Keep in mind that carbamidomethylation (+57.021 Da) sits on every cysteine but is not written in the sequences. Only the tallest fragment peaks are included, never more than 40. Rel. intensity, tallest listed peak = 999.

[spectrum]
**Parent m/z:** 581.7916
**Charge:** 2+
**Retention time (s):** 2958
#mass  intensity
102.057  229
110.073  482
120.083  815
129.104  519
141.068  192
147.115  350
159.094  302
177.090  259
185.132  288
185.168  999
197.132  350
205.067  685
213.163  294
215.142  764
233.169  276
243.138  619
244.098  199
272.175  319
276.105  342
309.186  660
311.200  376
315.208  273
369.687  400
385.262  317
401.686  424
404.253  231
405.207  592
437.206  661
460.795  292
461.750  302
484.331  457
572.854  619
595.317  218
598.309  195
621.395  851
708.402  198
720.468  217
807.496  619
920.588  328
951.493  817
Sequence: M(ox)GAEIFHALAS 98%
Elemental formula: C51H79N13O16S; Precursor error: +17.0 ppm; Share of listed intensity explained: 24%; Bonds covered: 5 of 10; Species: Brochothrix thermosphacta; Measured neutral mass: 1161.569 Da; Peptide ends: one end was not made by the enzyme; Order taken from the database: M1-G2, E4-H7, A10-S11
Peak identities: 102.057 -> imm(E), 110.073 -> imm(H), 120.083 -> imm(F), 141.068 -> b2-CH4SO, 177.090 -> y2, 205.067 -> b2, 276.105 -> b3, 401.686 -> b7++, 437.206 -> b8++

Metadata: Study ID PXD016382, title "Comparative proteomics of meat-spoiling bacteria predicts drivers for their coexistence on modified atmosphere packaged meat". Sample details: material: bacterial cells; medium: meat simulation medium; time: exponential growth phase. The sample was digested using trypsin. The measurements used Q Exactive HF-X as the mass spectrometer and HCD for fragmentation.